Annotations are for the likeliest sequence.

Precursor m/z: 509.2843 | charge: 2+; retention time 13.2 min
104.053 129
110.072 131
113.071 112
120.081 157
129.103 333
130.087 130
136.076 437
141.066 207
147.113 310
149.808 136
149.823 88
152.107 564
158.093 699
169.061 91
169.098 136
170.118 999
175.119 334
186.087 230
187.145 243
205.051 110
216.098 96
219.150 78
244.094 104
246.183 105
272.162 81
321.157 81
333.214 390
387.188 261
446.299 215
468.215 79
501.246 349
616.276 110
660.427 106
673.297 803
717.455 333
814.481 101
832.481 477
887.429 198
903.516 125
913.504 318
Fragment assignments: [(147.113, "y1"), (246.183, "y2"), (333.214, "y3"), (446.299, "y4"), (660.427, "y5"), (717.455, "y6"), (832.481, "y7"), (903.516, "y8"), (186.087, "b2"), (129.103, "y1-H2O"), (130.087, "y1-NH3"), (169.061, "b2-NH3"), (158.093, "a2"), (244.094, "internal-ADG"), (387.188, "internal-DGK[hydroxyisobutyryl]")]
Assignment: NADGK[hydroxyisobutyryl]LSVK (prob. 90%)
Modified residues: hydroxyisobutyrylation on K5
Explained intensity: 39%
Bond coverage: 8 of 8
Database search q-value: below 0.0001
From protein: Costars family protein ABRACL (Abracl, Q4KML4)
Residues: 21-29
Observed mass: 1016.554 Da
Residues the ladder does not order: none

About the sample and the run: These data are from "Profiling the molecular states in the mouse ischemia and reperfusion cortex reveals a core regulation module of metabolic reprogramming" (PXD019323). Material from Mus musculus was analysed. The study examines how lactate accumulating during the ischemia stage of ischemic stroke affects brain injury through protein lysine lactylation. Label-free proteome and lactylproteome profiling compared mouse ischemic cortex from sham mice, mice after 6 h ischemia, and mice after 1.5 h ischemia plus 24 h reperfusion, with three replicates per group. Proteins were cut into peptides with trypsin. Acquired on Q Exactive Plus with HCD.